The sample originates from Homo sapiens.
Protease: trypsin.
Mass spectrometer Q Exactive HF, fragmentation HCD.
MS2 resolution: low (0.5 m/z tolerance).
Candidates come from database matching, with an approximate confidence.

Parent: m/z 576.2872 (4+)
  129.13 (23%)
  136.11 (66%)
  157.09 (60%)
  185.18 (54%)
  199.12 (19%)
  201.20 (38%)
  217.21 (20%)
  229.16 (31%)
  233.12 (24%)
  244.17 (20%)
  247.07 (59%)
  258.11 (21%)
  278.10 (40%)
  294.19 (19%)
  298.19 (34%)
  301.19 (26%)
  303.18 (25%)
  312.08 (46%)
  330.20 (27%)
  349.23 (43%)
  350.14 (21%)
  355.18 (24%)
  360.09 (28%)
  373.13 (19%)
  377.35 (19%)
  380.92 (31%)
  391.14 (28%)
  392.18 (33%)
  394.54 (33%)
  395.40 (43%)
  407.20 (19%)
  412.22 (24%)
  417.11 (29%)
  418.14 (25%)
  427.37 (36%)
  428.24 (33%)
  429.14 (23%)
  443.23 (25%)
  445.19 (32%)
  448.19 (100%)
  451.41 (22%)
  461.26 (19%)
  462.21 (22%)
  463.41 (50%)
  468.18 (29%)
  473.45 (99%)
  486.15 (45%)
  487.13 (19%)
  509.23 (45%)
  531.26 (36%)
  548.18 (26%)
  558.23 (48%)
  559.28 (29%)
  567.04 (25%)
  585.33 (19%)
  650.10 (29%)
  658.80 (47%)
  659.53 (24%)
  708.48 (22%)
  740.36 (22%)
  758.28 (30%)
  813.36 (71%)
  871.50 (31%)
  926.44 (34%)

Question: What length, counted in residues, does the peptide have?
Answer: Number of residues: 19.

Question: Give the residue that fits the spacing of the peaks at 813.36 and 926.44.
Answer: A difference of 113.08 is observed; it matches leucine or isoleucine (L/I), residue mass 113.08.

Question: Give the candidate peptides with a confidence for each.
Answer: QEDLVNTSVYNILHEEDRK
P(correct): 99%

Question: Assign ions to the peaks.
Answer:
129.13: y1-H2O
136.11: immonium Y
258.11: b2
303.18: y2
355.18: b3-H2O
373.13: b3
407.20: y6^2
468.18: b4-H2O
486.15: b4
487.13: b4 iso1
585.33: b5
658.80: y10^2
708.48: y11^2
813.36: y6
926.44: y7

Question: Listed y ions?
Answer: y2, y6, y7, y10 and y11.

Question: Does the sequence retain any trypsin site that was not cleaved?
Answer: missed=1; after R18.

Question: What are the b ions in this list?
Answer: b2, b3, b4 and b5.